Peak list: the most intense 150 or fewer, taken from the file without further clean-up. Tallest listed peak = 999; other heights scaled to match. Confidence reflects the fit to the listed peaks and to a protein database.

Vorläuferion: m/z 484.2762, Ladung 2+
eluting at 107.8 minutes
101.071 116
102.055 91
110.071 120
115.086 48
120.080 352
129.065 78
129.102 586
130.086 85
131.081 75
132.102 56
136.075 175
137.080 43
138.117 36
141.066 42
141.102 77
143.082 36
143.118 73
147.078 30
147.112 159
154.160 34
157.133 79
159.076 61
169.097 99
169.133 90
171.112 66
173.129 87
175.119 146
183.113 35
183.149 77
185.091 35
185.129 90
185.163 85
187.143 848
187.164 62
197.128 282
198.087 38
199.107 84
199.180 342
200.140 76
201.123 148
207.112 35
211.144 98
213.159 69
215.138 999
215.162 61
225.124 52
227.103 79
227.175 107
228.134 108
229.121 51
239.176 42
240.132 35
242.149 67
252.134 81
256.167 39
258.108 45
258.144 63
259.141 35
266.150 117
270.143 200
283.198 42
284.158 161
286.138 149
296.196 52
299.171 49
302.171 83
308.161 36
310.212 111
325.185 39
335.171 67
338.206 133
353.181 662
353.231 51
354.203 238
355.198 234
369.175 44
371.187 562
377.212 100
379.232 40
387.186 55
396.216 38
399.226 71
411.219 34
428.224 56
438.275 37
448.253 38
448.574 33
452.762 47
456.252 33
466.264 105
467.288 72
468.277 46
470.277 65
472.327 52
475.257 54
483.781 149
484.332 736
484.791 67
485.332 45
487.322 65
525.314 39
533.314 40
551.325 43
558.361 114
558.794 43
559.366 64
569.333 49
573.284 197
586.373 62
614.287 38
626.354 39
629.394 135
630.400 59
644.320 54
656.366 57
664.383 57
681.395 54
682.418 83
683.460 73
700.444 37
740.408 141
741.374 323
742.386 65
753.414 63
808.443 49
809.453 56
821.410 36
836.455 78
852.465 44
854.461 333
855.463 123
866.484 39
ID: LIDGLPDPK
Confidence: high, 98%
Modifications: none
Chemical formula: C44H74N10O14
Monoisotopic mass: 966.5386 Da
Precursor mass error: -0.8 ppm
Share of listed intensity explained: 20%
Backbone bonds with an ion: 6 of 8
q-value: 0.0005
Source protein: TonB-dependent receptor (DW712_02865, A0A414LJ55)
Taxon: Bacteroides intestinalis
Neutral mass: 966.538 Da
Order not fixed by the main ion series: P6-P8
Fragment matches:
147.112: y(1)
456.252: y(4)
569.333: y(5)
626.354: y(6)
741.374: y(7)
371.187: y(7)++
854.461: y(8)
227.175: b(2)
399.226: b(4)
129.102: y(1)-H2O
130.086: y(1)-NH3
551.325: y(5)-H2O
836.455: y(8)-H2O
199.180: a(2)
855.463: y(8) 13C

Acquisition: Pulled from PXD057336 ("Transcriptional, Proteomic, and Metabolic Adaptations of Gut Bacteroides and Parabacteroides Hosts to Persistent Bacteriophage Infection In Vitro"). Enzyme used for proteolysis: trypsin. The instrument was Orbitrap Exploris 480, and the fragmentation method was HCD.